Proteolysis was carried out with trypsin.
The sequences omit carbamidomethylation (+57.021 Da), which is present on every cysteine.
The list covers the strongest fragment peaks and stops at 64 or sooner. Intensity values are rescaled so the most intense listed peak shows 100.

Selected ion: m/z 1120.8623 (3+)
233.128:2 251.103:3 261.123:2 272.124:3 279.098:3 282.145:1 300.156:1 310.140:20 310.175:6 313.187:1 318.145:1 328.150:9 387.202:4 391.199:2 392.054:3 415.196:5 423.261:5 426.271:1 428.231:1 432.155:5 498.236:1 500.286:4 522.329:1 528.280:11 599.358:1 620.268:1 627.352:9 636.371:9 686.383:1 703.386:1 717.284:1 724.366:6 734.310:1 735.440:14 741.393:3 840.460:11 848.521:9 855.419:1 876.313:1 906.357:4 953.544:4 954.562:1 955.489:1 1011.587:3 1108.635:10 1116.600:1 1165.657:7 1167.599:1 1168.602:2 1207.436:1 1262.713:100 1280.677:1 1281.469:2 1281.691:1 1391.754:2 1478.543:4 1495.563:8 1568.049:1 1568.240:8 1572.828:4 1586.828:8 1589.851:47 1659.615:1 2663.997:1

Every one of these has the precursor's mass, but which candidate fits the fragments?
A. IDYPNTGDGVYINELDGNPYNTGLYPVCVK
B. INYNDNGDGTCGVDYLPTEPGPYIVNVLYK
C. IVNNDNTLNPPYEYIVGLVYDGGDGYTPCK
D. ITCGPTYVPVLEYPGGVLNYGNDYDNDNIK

Answer: B

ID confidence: 99%
Interpreted peaks: y11 = 1262.713 | y14 = 1589.851 | internal-PTE-H2O = 310.140 | y6 = 735.440 | internal-PGPYI = 528.280 | y9 = 1108.635 | internal-PGPYIV = 627.352 | y5 = 636.371 | y7 = 848.521 | internal-PTE = 328.150 | b14 = 1495.563 | y10 = 1165.657 | y2 = 310.175 | y3 = 423.261 | internal-PGPY = 415.196 | internal-CGVD = 432.155 | b14-NH3 = 1478.543 | b8 = 906.357 | y14-NH3 = 1572.828 | y8 = 1011.587 | internal-DY = 279.098 | internal-DY-CO = 251.103 | internal-GVD = 272.124 | internal-PY = 261.123 | b12 = 1281.469 | b3 = 391.199 | internal-PY-CO = 233.128 | y12 = 1391.754 | b5 = 620.268 | internal-VNV = 313.187 | b11-NH3 = 1207.436 | internal-GPY = 318.145 | b6-NH3 = 717.284 | internal-IVNV = 426.271 | y4 = 522.329 | b6 = 734.310 | internal-PYIVNV = 686.383